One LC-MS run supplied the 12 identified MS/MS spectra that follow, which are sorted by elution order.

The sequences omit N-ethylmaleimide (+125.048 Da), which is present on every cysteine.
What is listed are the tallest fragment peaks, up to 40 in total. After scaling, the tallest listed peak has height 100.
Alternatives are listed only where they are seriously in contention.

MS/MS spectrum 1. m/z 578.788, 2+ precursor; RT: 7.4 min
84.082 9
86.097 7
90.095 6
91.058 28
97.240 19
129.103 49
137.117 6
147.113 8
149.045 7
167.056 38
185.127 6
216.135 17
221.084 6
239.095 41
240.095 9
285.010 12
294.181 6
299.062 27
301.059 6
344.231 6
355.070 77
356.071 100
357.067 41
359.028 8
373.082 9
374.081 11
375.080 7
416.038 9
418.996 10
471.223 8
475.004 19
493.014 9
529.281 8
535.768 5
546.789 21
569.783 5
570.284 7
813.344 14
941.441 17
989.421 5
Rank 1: SKKEDQM[Oxidation]FK
P(correct): 90%
Alternative assignments: none close
Fragment annotation:
* 147.113 = y1
* 294.181 = y2
* 813.344 = y6
* 941.441 = y7
* 471.223 = y7(2+)
* 216.135 = b2
* 344.231 = b3
* 129.103 = y1-H2O
* 546.789 = precursor-CH4SO(2+)
* 569.783 = precursor-H2O(2+)
* 84.082 = Imm-K-NH3
* 570.284 = precursor-H2O(2+) isotope

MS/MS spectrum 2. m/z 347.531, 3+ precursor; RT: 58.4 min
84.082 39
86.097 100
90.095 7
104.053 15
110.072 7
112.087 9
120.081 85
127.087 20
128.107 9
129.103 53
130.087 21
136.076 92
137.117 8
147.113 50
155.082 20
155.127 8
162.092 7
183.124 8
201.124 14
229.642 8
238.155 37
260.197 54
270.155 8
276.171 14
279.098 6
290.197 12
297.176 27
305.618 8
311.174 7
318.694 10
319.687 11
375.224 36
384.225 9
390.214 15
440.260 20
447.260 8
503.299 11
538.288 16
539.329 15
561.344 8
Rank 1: FKNIYDLK
P(correct): 99%
Alternative assignments: none close
Fragment annotation:
* 147.113 = y1
* 260.197 = y2
* 375.224 = y3
* 538.288 = y4
* 447.260 = y7(2+)
* 276.171 = b2
* 390.214 = b3
* 503.299 = b4
* 129.103 = y1-H2O
* 130.087 = y1-NH3
* 279.098 = internal YD
* 84.082 = Imm-K-NH3
* 86.097 = Imm-L/I
* 120.081 = Imm-F
* 136.076 = Imm-Y

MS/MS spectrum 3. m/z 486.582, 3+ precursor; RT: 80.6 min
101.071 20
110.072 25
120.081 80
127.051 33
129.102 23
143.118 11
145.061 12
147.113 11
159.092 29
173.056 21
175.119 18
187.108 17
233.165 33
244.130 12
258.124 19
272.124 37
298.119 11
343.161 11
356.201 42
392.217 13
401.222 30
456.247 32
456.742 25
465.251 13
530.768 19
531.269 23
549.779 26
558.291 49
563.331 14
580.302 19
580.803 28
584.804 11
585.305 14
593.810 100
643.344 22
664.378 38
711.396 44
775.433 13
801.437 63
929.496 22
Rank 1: GDVAWQHTQLFR
P(correct): 99%
Alternative assignments: none close
Fragment annotation:
* 175.119 = y1
* 563.331 = y4
* 664.378 = y5
* 801.437 = y6
* 401.222 = y6(2+)
* 929.496 = y7
* 465.251 = y7(2+)
* 558.291 = y8(2+)
* 593.810 = y9(2+)
* 643.344 = y10(2+)
* 173.056 = b2
* 272.124 = b3
* 343.161 = b4
* 392.217 = y6-H2O(2+)
* 456.247 = y7-H2O(2+)
* 456.742 = y7-NH3(2+)
* 549.779 = y8-NH3(2+)
* 584.804 = y9-H2O(2+)
* 145.061 = a2
* 244.130 = a3
* 258.124 = internal AW
* 101.071 = Imm-Q
* 110.072 = Imm-H
* 120.081 = Imm-F
* 159.092 = Imm-W
* 585.305 = y9-H2O(2+) isotope

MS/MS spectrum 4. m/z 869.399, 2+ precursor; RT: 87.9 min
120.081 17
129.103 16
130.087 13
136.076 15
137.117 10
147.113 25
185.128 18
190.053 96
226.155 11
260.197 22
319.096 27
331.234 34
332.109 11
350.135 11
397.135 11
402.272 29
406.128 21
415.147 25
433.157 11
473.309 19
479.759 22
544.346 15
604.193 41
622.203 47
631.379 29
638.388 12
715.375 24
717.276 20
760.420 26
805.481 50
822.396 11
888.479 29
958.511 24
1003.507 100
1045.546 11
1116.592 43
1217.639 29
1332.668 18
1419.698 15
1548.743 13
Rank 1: [Acetyl]-M[Oxidation]ESDTLDQESAAAALK
P(correct): 99%
Alternative assignments: none close
Fragment annotation:
* 147.113 = y1
* 260.197 = y2
* 331.234 = y3
* 402.272 = y4
* 473.309 = y5
* 544.346 = y6
* 631.379 = y7
* 760.420 = y8
* 888.479 = y9
* 1003.507 = y10
* 1116.592 = y11
* 1217.639 = y12
* 1332.668 = y13
* 1419.698 = y14
* 1548.743 = y15
* 190.053 = b1
* 319.096 = b2
* 406.128 = b3
* 622.203 = b5
* 129.103 = y1-H2O
* 130.087 = y1-NH3
* 604.193 = b5-H2O
* 717.276 = b6-H2O
* 185.128 = internal AL
* 332.109 = internal ESD
* 433.157 = internal ESDT

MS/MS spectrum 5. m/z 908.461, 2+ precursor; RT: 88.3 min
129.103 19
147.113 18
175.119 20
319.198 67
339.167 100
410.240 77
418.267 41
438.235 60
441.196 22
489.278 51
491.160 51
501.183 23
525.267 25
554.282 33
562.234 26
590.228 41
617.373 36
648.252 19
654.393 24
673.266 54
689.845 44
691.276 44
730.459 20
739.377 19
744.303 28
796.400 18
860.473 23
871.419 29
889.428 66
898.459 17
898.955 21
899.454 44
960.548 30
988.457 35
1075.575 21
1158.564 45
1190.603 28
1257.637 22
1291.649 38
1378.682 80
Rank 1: [Gln->pyro-Glu]-QINVSTDDTEIKSNLR
P(correct): 99%
Alternative assignments: none close
Fragment annotation:
* 175.119 = y1
* 489.278 = y4
* 617.373 = y5
* 730.459 = y6
* 960.548 = y8
* 1075.575 = y9
* 1190.603 = y10
* 1291.649 = y11
* 1378.682 = y12
* 689.845 = y12(2+)
* 739.377 = y13(2+)
* 796.400 = y14(2+)
* 339.167 = b3
* 438.235 = b4
* 525.267 = b5
* 410.240 = a4
* 899.454 = precursor-H2O(2+)

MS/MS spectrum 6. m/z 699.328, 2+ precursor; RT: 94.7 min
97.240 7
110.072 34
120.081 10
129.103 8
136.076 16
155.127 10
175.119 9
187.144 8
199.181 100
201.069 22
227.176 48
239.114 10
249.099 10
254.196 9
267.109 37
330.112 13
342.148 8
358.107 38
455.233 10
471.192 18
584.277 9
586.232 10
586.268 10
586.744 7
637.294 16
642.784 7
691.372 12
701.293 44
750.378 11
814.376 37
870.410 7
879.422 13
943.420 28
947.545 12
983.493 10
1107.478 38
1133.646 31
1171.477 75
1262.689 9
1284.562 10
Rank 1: ILCEIDTYM[Oxidation]R
P(correct): 99%
Alternative assignments: none close
Fragment annotation:
* 175.119 = y1
* 586.268 = y4
* 701.293 = y5
* 814.376 = y6
* 943.420 = y7
* 1171.477 = y8
* 1284.562 = y9
* 642.784 = y9(2+)
* 227.176 = b2
* 455.233 = b3
* 584.277 = b4
* 637.294 = y5-CH4SO
* 342.148 = y5-H2O(2+)
* 750.378 = y6-CH4SO
* 879.422 = y7-CH4SO
* 1107.478 = y8-CH4SO
* 199.181 = a2
* 330.112 = internal CE-CO
* 358.107 = internal CE
* 471.192 = internal LCE
* 136.076 = Imm-Y

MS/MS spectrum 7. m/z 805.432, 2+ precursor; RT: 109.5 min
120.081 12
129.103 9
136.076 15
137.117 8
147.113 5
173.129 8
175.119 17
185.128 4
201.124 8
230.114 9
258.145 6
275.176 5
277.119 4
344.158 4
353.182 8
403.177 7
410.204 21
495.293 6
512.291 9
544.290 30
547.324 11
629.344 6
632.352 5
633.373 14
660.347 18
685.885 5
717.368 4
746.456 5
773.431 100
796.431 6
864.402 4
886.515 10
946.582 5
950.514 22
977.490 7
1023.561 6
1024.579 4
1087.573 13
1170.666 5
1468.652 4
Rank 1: [Gln->pyro-Glu]-QQLGIHGM[Oxidation]LPYVVR
P(correct): 99%
Alternative assignments: none close
Fragment annotation:
* 175.119 = y1
* 633.373 = y5
* 746.456 = y6
* 950.514 = y8
* 1087.573 = y9
* 544.290 = y9(2+)
* 629.344 = y11(2+)
* 685.885 = y12(2+)
* 353.182 = b3
* 410.204 = b4
* 660.347 = b6
* 717.368 = b7
* 864.402 = b8
* 977.490 = b9
* 886.515 = y8-CH4SO
* 512.291 = y9-CH4SO(2+)
* 632.352 = a6
* 773.431 = precursor-CH4SO(2+)
* 796.431 = precursor-H2O(2+)
* 136.076 = Imm-Y

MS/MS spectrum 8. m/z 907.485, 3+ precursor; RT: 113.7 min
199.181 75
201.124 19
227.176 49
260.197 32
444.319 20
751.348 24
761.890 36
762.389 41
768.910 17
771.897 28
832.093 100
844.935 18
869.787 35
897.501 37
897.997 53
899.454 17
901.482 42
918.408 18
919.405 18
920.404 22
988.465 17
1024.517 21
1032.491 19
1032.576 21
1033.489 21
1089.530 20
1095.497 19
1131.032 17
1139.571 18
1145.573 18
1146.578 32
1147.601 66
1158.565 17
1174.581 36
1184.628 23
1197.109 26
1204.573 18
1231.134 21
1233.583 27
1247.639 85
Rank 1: ILTGGNDKNATVFNKDTEQMVAILK
P(correct): 90%
Alternative assignments: none close
Fragment annotation:
* 260.197 = y2
* 444.319 = y4
* 1032.576 = y9
* 1147.601 = y10
* 768.910 = y13(2+)
* 1197.109 = y22(2+)
* 1247.639 = y23(2+)
* 832.093 = y23(3+)
* 869.787 = y24(3+)
* 227.176 = b2
* 1184.628 = b12
* 844.935 = b16(2+)
* 1089.530 = b20(2+)
* 1174.581 = b22(2+)
* 1231.134 = b23(2+)
* 199.181 = a2
* 901.482 = precursor-H2O(3+)
* 201.124 = internal TV

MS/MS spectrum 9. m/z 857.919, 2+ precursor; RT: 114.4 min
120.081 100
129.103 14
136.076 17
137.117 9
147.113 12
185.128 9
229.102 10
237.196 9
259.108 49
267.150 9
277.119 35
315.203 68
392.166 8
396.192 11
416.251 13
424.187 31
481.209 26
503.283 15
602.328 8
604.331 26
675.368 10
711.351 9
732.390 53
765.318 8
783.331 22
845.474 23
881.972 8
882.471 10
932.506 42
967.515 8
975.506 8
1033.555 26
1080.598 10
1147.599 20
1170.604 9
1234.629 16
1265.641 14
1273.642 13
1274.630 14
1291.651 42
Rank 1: [Acetyl]-SFFGSNTSLGATSTPAK
P(correct): 99%
Alternative assignments: none close
Fragment annotation:
* 147.113 = y1
* 315.203 = y3
* 416.251 = y4
* 503.283 = y5
* 604.331 = y6
* 675.368 = y7
* 732.390 = y8
* 845.474 = y9
* 932.506 = y10
* 1033.555 = y11
* 1147.599 = y12
* 1234.629 = y13
* 1291.651 = y14
* 277.119 = b2
* 424.187 = b3
* 481.209 = b4
* 783.331 = b7
* 129.103 = y1-H2O
* 1273.642 = y14-H2O
* 1274.630 = y14-NH3
* 711.351 = y15-NH3(2+)
* 259.108 = b2-H2O
* 765.318 = b7-H2O
* 396.192 = a3
* 120.081 = Imm-F

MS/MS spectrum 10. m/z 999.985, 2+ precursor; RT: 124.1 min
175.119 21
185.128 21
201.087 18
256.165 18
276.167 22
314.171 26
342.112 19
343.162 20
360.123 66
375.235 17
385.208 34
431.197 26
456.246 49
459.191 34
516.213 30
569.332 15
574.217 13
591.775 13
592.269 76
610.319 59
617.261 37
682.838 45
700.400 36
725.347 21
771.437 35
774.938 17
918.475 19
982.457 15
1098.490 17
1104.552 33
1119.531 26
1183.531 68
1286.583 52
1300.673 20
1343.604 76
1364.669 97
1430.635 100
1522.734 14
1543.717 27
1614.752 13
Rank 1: AEIAALSGPNEFNEFYAR
P(correct): 90%
Alternative assignments: none close
Fragment annotation:
* 175.119 = y1
* 1286.583 = y10
* 1343.604 = y11
* 1430.635 = y12
* 1543.717 = y13
* 1614.752 = y14
* 201.087 = b2
* 314.171 = b3
* 385.208 = b4
* 456.246 = b5
* 569.332 = b6
* 256.165 = internal IAA

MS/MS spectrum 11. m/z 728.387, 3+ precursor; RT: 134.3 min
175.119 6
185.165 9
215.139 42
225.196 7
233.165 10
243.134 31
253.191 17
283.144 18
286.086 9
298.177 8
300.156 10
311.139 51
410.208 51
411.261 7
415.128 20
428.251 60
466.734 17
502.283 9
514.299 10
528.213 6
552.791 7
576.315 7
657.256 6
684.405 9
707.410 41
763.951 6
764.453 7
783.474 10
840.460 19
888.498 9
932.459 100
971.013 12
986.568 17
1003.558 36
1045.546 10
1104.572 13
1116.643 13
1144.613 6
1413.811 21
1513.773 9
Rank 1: LEGCELPTVLPEHLVPPSK
P(correct): 90%
Alternative assignments: none close
Fragment annotation:
* 428.251 = y4
* 1003.558 = y9
* 502.283 = y9(2+)
* 1116.643 = y10
* 1413.811 = y13
* 707.410 = y13(2+)
* 763.951 = y14(2+)
* 971.013 = y17(2+)
* 243.134 = b2
* 300.156 = b3
* 528.213 = b4
* 657.256 = b5
* 888.498 = y8-H2O
* 215.139 = a2
* 298.177 = internal PTV
* 411.261 = internal LPTV
* 415.128 = internal EGC
* 576.315 = internal PEHLV
* 764.453 = y14(2+) isotope

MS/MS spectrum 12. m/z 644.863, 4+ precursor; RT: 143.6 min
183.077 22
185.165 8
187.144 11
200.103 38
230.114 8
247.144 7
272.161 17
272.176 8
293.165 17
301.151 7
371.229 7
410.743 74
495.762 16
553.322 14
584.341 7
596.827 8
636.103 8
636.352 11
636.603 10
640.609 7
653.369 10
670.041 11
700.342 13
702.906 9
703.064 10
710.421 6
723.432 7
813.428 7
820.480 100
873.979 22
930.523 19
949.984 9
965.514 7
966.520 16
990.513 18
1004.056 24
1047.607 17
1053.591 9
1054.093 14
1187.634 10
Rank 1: AQTGIVFLDEVDKIGAVPGIHQLR
P(correct): 90%
Alternative assignments: none close
Fragment annotation:
* 553.322 = y4
* 723.432 = y6
* 820.480 = y7
* 410.743 = y7(2+)
* 1047.607 = y10
* 873.979 = y16(2+)
* 930.523 = y17(2+)
* 1004.056 = y18(2+)
* 1053.591 = y19(2+)
* 200.103 = b2
* 301.151 = b3
* 183.077 = b2-NH3
* 640.609 = precursor-NH3(4+)
* 230.114 = internal QT
* 247.144 = internal VF
* 272.161 = internal TGI
* 371.229 = internal TGIV
* 1054.093 = y19(2+) isotope

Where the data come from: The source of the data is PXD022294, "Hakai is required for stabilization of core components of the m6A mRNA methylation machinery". The sample under study is from Drosophila melanogaster. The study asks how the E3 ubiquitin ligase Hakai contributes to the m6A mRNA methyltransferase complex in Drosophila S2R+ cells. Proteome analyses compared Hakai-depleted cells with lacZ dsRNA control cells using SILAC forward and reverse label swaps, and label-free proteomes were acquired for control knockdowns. Digestion enzyme: trypsin. MS2 spectra: HCD, acquired on Q Exactive Plus.